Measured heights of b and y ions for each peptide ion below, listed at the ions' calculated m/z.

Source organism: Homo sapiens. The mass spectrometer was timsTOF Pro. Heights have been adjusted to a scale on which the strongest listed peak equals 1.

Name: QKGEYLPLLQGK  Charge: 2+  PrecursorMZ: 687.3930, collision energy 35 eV
332.193 (0.744) (y3)
445.277 (0.776) (y4)
655.414 (1.000) (y6)
768.498 (0.638) (y7)
816.425 (0.540) (b7)
931.561 (0.540) (y8)
1042.593 (0.349) (b9)
1060.604 (0.322) (y9)
1117.625 (0.428) (y10)

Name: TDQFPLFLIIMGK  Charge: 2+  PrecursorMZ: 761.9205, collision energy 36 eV
204.134 (1.000) (y2)
345.140 (0.690) (b3)
492.209 (0.542) (b4)
561.343 (0.411) (y5)
589.262 (0.465) (b5)
934.579 (0.659) (y8)
962.498 (0.566) (b8)
1031.632 (0.783) (y9)
1178.701 (0.651) (y10)

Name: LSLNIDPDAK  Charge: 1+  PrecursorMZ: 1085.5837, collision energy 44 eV
430.230 (0.565) (y4)
545.257 (0.778) (y5)
658.341 (0.748) (y6)
772.384 (1.000) (y7)
868.441 (0.515) (b8)

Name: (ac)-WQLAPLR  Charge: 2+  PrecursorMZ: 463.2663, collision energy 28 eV
385.256 (0.878) (y3)
456.293 (0.943) (y4)
541.277 (0.545) (b4)
569.377 (1.000) (y5)
697.436 (0.951) (y6)

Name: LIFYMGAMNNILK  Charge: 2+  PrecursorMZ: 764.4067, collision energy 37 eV
601.367 (0.481) (y5)
732.407 (0.574) (y6)
803.444 (1.000) (y7)
860.466 (0.496) (y8)
991.506 (0.318) (y9)
1154.570 (0.178) (y10)
1301.638 (0.706) (y11)

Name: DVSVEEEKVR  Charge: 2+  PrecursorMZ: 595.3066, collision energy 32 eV
215.103 (0.583) (b2)
531.325 (0.653) (y4)
660.367 (1.000) (y5)
789.410 (0.938) (y6)
888.479 (0.569) (y7)
916.426 (0.361) (b8)
975.511 (0.556) (y8)

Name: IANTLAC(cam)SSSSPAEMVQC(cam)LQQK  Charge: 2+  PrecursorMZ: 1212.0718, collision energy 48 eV
584.340 (0.732) (b6)
676.345 (0.696) (y5)
744.371 (1.000) (b7)
804.403 (0.303) (y6)
903.472 (0.509) (y7)
1092.499 (0.402) (b11)
1260.589 (0.669) (b13)
1331.645 (0.679) (y11)
1418.677 (0.571) (y12)

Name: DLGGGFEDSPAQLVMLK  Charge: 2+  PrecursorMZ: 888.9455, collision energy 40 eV
391.237 (1.000) (y3)
490.306 (0.576) (y4)
731.448 (0.967) (y6)
791.321 (0.880) (b8)
802.486 (0.674) (y7)
878.353 (0.913) (b9)
899.538 (0.500) (y8)
986.570 (0.859) (y9)
1101.597 (0.739) (y10)
1230.640 (0.576) (y11)
1377.708 (0.783) (y12)

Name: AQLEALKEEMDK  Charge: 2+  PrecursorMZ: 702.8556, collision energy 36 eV
513.267 (1.000) (b5)
522.223 (0.240) (y4)
779.360 (0.824) (y6)
883.488 (0.520) (b8)
892.444 (0.584) (y7)
963.482 (0.648) (y8)
1012.531 (0.528) (b9)
1092.524 (0.312) (y9)
1205.608 (0.488) (y10)

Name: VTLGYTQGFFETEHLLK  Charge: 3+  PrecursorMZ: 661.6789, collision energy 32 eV
610.819 (0.554) (y10++)
674.848 (0.625) (y11++)
725.372 (0.649) (y12++)
740.430 (0.423) (y6)
763.398 (1.000) (b7)
820.420 (0.447) (b8)
835.415 (0.310) (y14++)
869.473 (0.119) (y7)
891.957 (0.780) (y15++)
1016.541 (0.202) (y8)
1220.631 (0.363) (y10)
1348.690 (0.280) (y11)
1449.737 (0.333) (y12)

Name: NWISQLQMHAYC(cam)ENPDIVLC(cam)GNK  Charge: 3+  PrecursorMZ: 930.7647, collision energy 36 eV
301.130 (0.603) (b2)
318.177 (0.686) (y3)
414.214 (0.917) (b3)
478.208 (0.641) (y4)
501.246 (0.461) (b4)
508.266 (0.609) (y9++)
591.292 (0.577) (y5)
690.360 (0.570) (y6)
709.824 (0.660) (y12++)
742.388 (0.570) (b6)
803.444 (0.718) (y7)
870.447 (0.269) (b7)
888.385 (1.000) (b14++)
895.403 (0.558) (y15++)
918.471 (0.199) (y8)
960.924 (0.519) (y16++)
1001.487 (0.372) (b8)
1015.524 (0.590) (y9)
1129.567 (0.545) (y10)
1189.040 (0.570) (y20++)
1245.582 (0.436) (y21++)
1322.591 (0.570) (b22++)
1338.622 (0.429) (y22++)

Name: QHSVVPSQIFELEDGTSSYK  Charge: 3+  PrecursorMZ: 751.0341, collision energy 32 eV
432.222 (0.701) (b8++)
452.225 (0.744) (b4)
484.240 (0.555) (y4)
488.764 (0.890) (b9++)
551.294 (0.720) (b5)
562.298 (0.738) (b10++)
585.288 (0.720) (y5)
626.820 (0.652) (b11++)
642.309 (1.000) (y6)
683.362 (0.061) (b12++)
747.883 (0.994) (b13++)
757.336 (0.488) (y7)
805.396 (0.750) (b14++)
833.907 (0.677) (b15++)
863.437 (0.268) (b8)
886.379 (0.402) (y8)
976.521 (0.665) (b9)
999.463 (0.317) (y9)
1123.589 (0.250) (b10)
1128.505 (0.488) (y10)
1252.632 (0.537) (b11)
1275.574 (0.482) (y11)
1388.658 (0.335) (y12)

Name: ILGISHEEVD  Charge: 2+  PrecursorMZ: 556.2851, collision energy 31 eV
628.257 (0.844) (y5)
715.289 (0.480) (y6)
750.414 (1.000) (b7)
879.457 (0.364) (b8)
885.395 (0.130) (y8)
998.479 (0.312) (y9)